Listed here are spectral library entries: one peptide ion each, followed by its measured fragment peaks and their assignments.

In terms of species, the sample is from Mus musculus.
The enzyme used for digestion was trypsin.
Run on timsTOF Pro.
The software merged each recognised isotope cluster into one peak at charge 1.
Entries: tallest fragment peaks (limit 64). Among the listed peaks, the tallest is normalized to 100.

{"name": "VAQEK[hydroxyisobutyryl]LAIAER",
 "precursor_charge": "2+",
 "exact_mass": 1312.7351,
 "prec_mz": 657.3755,
 "mz": [375.1978, 488.2831, 559.3219, 559.3580, 630.3945, 642.3486, 666.3424, 672.4053, 755.4293, 826.4716, 844.5233, 886.5366, 945.5706, 1015.5785, 1076.6198, 1125.6309, 1143.6368, 1214.6804, 1295.7212, 1313.7418],
 "intensity": [3, 1, 3, 3, 5, 2, 1, 4, 1, 1, 1, 2, 2, 4, 2, 2, 5, 3, 4, 100],
 "assignment": ["y3", "y4", "y5", "", "", "b5", "", "y6", "b6", "b7", "", "y7", "", "y8", "", "y9-H2O", "y9", "y10", "", "p"]}
Probability correct: 0.90